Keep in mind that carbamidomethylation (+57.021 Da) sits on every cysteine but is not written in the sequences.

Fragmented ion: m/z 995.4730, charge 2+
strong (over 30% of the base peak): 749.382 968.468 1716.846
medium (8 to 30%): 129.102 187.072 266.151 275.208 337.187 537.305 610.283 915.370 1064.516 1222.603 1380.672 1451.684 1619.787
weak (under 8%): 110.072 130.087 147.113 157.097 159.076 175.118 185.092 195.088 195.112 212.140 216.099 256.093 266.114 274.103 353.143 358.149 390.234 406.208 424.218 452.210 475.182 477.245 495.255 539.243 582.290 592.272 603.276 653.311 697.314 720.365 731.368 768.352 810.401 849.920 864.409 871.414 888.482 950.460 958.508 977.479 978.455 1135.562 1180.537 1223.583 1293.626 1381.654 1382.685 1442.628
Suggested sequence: DASPPAASASASLDPDFDKK (very strong, 99%)
Formula: C85H132N22O33
Calculated mass: 1988.9327 Da
Intensity explained: 76%
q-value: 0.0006
Protein match: 4-hydroxy-3-methylbut-2-enyl diphosphate reductase (LOC100825558, I1GNN3)
Protein positions: 40-59
Organism: Brachypodium distachyon
Measured neutral mass: 1988.931 Da
Specificity: one end was not made by the enzyme
Residues whose order the peaks leave open: D1-A2, P5-A6, P15-D16
Peak assignments: 147.113 (y(1)+), 275.208 (y(2)+), 390.234 (y(3)+), 537.305 (y(4)+), 749.382 (y(6)+), 864.409 (y(7)+), 977.479 (y(8)+), 1064.516 (y(9)+), 1135.562 (y(10)+), 1222.603 (y(11)+), 1293.626 (y(12)+), 1380.672 (y(13)+), 1451.684 (y(14)+), 1619.787 (y(16)+), 810.401 (y(16)++), 1716.846 (y(17)+), 187.072 (b(2)+), 274.103 (b(3)+), 539.243 (b(6)+), 610.283 (b(7)+), 697.314 (b(8)+), 768.352 (b(9)+), 129.102 (y(1)-H2O+), 130.087 (y(1)-NH3+), 731.368 (y(6)-H2O+), 849.920 (y(17)-H2O++), 256.093 (b(3)-H2O+), 353.143 (b(4)-H2O+), 592.272 (b(7)-H2O+), 159.076 (a(2)+), 582.290 (a(7)+), 157.097 (internal SP-CO), 185.092 (internal SP), 195.112 (internal PP), 266.151 (internal PPA), 337.187 (internal PPAA), 424.218 (internal PPAAS), 475.182 (internal DPDF), 495.255 (internal PPAASA), 603.276 (internal PDFDK)

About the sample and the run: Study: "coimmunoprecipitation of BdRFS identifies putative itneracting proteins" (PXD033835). Sample: Brachypodium distachyon. Sample details: material: leaf; health: healthy; extract: co-immunoprecipitation eluate, in-gel trypsin digest. Proteolysis was carried out with trypsin. Source instrument: Q Exactive HF. Multiply charged fragments may be listed at their singly charged m/z, since the data were charge-deconvoluted.